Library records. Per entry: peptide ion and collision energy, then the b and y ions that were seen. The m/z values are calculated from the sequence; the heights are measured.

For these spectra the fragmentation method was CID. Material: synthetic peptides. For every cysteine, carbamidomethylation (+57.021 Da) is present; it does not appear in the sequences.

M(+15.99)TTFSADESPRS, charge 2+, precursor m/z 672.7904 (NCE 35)
(249.09 263) b2,
(262.15 21) y2,
(350.14 74) b3,
(359.20 410) y3,
(381.17 42) y7^2+,
(424.69 42) y8^2+,
(446.24 641) y4,
(497.21 421) b4,
(498.23 63) y9^2+,
(548.75 84) y10^2+,
(575.28 368) y5,
(584.24 179) b5,
(599.27 53) y11^2+,
(620.27 389) b11^2+,
(655.28 999) b6,
(690.31 526) y6,
(761.34 379) y7,
(770.30 200) b7,
(848.37 936) y8,
(899.35 179) b8,
(986.38 189) b9,
(995.44 673) y9,
(1096.49 442) y10,
(1197.54 21) y11

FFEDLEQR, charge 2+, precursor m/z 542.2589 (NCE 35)
(175.12 10) y1,
(295.14 310) b2,
(303.18 100) y2,
(395.19 10) y6^2+,
(424.19 90) b3,
(432.22 170) y3,
(468.72 70) y7^2+,
(652.30 80) b5,
(660.33 340) y5,
(781.34 50) b6,
(789.37 999) y6,
(909.40 30) b7,
(936.44 50) y7

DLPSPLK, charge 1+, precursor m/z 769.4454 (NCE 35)
(229.12 20) b2,
(260.20 10) y2,
(357.25 320) y3,
(413.20 30) b4,
(444.28 90) y4,
(510.26 50) b5,
(541.33 589) y5,
(623.34 60) b6,
(654.42 999) y6

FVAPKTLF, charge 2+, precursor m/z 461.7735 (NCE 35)
(166.09 60) y1,
(247.14 450) b2,
(318.18 160) b3,
(338.71 40) y6^2+,
(379.23 30) b7^2+,
(388.24 10) y7^2+,
(605.37 310) y5,
(676.40 999) y6,
(757.46 110) b7,
(775.47 20) y7

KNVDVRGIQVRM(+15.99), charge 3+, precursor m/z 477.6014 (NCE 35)
(441.76 20) b8^2+,
(457.24 280) b4,
(487.78 999) y8^2+,
(545.30 60) y9^2+,
(594.83 80) y10^2+,
(633.38 10) b11^2+,
(651.85 370) y11^2+